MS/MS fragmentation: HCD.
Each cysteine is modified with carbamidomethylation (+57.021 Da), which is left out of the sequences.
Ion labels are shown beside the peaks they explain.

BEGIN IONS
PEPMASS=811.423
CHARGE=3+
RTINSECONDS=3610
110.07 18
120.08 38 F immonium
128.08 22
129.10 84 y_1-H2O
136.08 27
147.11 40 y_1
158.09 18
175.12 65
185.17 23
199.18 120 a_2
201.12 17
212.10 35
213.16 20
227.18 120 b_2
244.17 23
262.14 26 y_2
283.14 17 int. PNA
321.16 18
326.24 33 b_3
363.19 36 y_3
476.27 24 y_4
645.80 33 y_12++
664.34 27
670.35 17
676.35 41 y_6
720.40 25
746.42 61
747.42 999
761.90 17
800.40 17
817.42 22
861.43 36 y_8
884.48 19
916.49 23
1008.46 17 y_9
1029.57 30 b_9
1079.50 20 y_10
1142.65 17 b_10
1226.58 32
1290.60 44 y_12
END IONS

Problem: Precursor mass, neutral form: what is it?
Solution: It is 2431.247 Da, since (m/z − 1.00728) × 3 gives that value.

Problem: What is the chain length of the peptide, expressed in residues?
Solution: Its length is 22 residues.

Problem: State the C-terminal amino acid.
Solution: Lysine (K).

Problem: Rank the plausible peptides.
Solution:
1) LLVFANKQDLPNAM(ox)NAAEITDK, probability 99%

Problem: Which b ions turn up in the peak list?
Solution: b2, b3, b9 and b10.

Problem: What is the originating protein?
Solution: ADP-ribosylation factor 1 (ARF1, P84077), residues 121 to 142 (not unique: other genes encoding it, 1).